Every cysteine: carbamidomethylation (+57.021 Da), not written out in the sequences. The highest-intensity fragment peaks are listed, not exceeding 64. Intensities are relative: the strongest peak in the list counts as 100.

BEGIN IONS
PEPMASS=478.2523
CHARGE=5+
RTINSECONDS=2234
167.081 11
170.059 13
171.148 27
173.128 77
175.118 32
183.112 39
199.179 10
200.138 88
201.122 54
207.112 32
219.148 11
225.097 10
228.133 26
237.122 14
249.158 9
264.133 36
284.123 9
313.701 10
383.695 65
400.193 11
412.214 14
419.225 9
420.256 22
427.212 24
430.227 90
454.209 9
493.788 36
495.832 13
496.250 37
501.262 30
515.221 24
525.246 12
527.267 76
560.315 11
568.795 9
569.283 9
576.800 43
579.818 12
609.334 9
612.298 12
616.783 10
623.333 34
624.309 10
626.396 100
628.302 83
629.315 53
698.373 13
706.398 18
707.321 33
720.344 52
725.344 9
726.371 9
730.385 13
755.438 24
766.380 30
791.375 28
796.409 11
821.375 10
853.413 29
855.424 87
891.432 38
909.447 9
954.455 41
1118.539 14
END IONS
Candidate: NILDRQDPPSVVVTSHQAPGEK
P(correct): 99%
Calculated mass: 2386.2241 Da
Precursor error: +0.4 ppm
Share of listed intensity explained: 43%
Protein: Zinc-alpha-2-glycoprotein (AZGP1, P25311)
Position in protein: 199-220
Fragment assignments:
a2+: 200.14
b2+: 228.13
internal PGE: 284.12
y7++: 383.70
internal DRQ: 400.19
y4-H2O+: 412.21
y8++: 427.21
y4+: 430.23
y5+: 501.26
internal DRQD: 515.22
y10++: 527.27
b10++: 568.80
y11++: 576.80
y6-NH3+: 612.30
y6+: 629.32
y7+: 766.38
parent+++: 796.41
y8+: 853.41
b7+: 855.42
y9+: 954.46
b10-H2O+: 1118.54

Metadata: The sample material stems from Homo sapiens. Conditions of this sample: material: urine; method: MStern blot, Q Exactive, 75 min gradient, DDA. The digestion used trypsin. Peptides were fragmented with HCD.